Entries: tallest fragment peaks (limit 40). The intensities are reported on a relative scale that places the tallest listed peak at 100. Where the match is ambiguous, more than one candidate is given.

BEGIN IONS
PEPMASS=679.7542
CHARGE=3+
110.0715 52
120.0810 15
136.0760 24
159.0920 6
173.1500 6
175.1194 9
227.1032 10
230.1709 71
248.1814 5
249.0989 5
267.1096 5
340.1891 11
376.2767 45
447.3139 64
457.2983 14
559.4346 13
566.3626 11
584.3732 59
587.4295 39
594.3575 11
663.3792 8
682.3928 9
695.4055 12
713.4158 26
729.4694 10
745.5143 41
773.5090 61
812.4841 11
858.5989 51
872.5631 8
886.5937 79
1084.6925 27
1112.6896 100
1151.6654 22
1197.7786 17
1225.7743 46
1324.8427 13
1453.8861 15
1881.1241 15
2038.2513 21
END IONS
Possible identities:
#1 (tmt)-K(tmt)WLPELVEHAK(tmt) (0.99)
Formula: C88[13C]12H160N19[15N]3O22
Theoretical neutral mass: 2036.2391 Da
Explained intensity: 86%
Bonds covered: 9 of 10
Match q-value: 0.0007
From protein: Methylmalonate-semialdehyde/malonate-semialdehyde dehydrogenase [acylating], mitochondrial (ALDH6A1, Q02252)
Location: 331-341
Organism: Homo sapiens
Interpreted peaks:
mz,ion
1112.6896,b5
886.5937,b3
230.1709,tag ion
447.3139,y2
773.5090,b2
584.3732,y3
110.0715,Imm-H
858.5989,a3
1225.7743,b6
376.2767,y1
745.5143,a2
587.4295,b1
1084.6925,a5
713.4158,y4
1151.6654,y8
1197.7786,a6
1453.8861,b8
1324.8427,b7
559.4346,a1
695.4055,y4-H2O
566.3626,y3-H2O
340.1891,int. LPE
812.4841,y5
227.1032,int. PE
159.0920,Imm-W
249.0989,int. EH-H2O
267.1096,int. EH

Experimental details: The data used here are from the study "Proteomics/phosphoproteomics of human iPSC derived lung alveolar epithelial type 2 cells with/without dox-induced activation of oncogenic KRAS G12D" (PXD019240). Species sampled: Homo sapiens. The sample: strain: iPSC line with NKX2-1 GFP and SFTPC tdTomato reporters; material: iPSC-derived alveolar epithelial type 2 cells; genotype: doxycycline-inducible KRAS G12D in AAVS1; extract: whole proteome; tmt mix: doxycycline vs vehicle. The enzyme used for digestion was trypsin. Note that the instrument was Q Exactive HF-X. Multiply charged fragments may be listed at their singly charged m/z, since the data were charge-deconvoluted.